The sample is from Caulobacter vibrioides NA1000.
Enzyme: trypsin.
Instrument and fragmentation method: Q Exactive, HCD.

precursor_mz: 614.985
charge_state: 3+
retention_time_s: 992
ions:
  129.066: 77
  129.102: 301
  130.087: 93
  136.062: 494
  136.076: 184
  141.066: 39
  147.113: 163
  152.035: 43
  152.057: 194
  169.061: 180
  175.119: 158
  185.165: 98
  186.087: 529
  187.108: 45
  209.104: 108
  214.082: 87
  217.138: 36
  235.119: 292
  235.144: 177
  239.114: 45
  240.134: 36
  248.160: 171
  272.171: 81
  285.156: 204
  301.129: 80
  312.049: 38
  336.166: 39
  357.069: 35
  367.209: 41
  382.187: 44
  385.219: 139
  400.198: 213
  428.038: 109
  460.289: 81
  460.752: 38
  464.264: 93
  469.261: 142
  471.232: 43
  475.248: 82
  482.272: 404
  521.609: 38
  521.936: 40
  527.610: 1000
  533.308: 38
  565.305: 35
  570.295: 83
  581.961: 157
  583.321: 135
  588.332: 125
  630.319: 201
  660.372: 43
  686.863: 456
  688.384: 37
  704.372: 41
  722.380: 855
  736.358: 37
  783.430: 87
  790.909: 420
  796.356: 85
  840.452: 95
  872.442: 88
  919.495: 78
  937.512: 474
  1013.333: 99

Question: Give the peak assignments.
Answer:
136.076,imm. Y
175.119,y1
235.144,a2
382.187,b3-H2O
400.198,b3
460.289,y4
471.232,b4
527.610,y14+++
581.961,y15+++
630.319,y11++
660.372,y6
686.863,y12++
722.380,y13++
790.909,y14++
872.442,y15++

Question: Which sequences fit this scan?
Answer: VYHALGREEQAETALR (0.99)